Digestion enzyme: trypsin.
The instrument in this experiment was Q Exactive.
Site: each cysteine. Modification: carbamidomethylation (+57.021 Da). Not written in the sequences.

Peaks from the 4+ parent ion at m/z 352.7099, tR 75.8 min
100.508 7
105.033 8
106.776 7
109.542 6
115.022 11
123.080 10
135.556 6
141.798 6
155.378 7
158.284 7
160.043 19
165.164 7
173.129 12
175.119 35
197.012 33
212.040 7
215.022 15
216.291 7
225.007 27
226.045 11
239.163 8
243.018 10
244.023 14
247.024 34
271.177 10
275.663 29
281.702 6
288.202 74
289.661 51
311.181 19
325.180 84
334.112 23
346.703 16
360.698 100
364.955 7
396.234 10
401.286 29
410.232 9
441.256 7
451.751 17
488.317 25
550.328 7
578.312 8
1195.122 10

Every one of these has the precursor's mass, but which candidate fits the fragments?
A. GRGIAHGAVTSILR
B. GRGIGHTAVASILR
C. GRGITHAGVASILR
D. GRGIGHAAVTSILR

The answer is GRGIGHAAVTSILR, option D. Matches among the b and y ions: 7 for A, 7 for B, 4 for C and 10 for D.

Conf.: 0.99
Assignments:
- 175.12: y1
- 271.18: y2-NH3
- 288.20: y2
- 289.66: b6^2+
- 325.18: b7^2+
- 360.70: b8^2+
- 401.29: y3
- 410.23: b9^2+
- 441.26: b5
- 451.75: b10-H2O^2+
- 488.32: y4
- 578.31: b6